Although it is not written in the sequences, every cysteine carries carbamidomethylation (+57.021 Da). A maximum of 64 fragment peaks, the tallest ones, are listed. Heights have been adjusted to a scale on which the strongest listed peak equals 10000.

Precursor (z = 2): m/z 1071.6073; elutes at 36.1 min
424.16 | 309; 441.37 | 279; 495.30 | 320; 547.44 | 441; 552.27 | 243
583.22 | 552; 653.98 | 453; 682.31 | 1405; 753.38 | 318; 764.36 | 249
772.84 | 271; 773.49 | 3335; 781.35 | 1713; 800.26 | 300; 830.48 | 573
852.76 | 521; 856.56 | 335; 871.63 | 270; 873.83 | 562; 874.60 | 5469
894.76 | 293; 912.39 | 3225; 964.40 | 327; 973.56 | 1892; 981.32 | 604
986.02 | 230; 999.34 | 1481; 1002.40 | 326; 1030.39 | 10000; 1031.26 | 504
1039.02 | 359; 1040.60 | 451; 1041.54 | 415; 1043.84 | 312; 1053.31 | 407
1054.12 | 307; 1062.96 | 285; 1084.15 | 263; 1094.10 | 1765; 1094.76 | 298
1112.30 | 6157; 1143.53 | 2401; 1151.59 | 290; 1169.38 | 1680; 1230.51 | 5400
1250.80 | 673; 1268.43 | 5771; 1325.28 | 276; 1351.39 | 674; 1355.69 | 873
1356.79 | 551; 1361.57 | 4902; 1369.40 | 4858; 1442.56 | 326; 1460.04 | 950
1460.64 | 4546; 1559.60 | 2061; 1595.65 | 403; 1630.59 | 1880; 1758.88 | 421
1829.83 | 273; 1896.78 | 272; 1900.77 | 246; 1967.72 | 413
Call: KIAAQAVVMSIGVTPETSLAR
ID confidence: 0.99
Other possibilities: none
Theoretical neutral mass: 2141.1878 Da
Error: +5.7 ppm
Intensity explained: 83%
Cleavages seen: 15 of 20
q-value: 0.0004
Protein: NADPH-dependent 2,4-dienoyl-CoA reductase/sulfur reductase-like enzyme (C8U37_10848, A0A2T5IKY5)
Position in protein: 232-252
Protein's organism: Trichococcus patagoniensis
Measured neutral mass: 2141.200 Da
Interpreted peaks: b5-NH3 495.30; b6 583.22; b7 682.31; a8 753.38; b8-NH3 764.36; y7 773.49; b8 781.35; y8 874.60; b9 912.39; y9 973.56; b10-H2O 981.32; b10 999.34; y10 1030.39; y10+i 1031.26; b11 1112.30; y11 1143.53; b12-H2O 1151.59; b12 1169.38; y12 1230.51; b13 1268.43; y13 1361.57; b14 1369.40; y14-H2O 1442.56; y14 1460.64; y15 1559.60; b16 1595.65; y16 1630.59; y17 1758.88; y18 1829.83; b19 1896.78; y19 1900.77

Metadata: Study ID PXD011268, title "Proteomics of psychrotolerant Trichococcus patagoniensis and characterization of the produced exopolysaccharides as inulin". The origin of the sample is Trichococcus patagoniensis. Proteins were digested with trypsin. Peptides were fragmented with CID and the spectra were recorded on LTQ Orbitrap. The fragment scans are low resolution (about ±0.5 m/z).